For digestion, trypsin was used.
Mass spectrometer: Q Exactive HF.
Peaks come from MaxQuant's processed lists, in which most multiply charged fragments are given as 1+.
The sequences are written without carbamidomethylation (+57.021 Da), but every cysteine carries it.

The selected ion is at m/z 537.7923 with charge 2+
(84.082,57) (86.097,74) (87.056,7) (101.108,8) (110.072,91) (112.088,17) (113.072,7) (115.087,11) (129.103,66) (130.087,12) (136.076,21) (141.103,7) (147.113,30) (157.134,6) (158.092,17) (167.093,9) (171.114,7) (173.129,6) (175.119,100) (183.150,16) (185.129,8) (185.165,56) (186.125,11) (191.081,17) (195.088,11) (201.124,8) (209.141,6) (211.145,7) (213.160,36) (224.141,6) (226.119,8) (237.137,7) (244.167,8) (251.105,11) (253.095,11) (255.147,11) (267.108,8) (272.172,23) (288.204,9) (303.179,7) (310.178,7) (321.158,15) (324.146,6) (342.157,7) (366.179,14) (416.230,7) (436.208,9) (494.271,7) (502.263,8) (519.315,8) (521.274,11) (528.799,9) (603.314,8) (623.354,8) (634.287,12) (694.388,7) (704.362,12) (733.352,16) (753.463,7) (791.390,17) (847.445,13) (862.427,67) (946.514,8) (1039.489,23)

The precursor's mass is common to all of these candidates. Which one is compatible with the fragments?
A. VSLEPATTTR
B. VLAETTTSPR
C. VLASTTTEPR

It's C: VLASTTTEPR.

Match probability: 99%
Assigned peaks:
L/I immonium	86.097
R-NH3 immonium	112.088
y1-NH3	158.092
y1	175.119
a2	185.165
b2	213.160
y2-NH3	255.147
y2	272.172
y4	502.263
y5	603.314
y6	704.362
y7	791.390
y8	862.427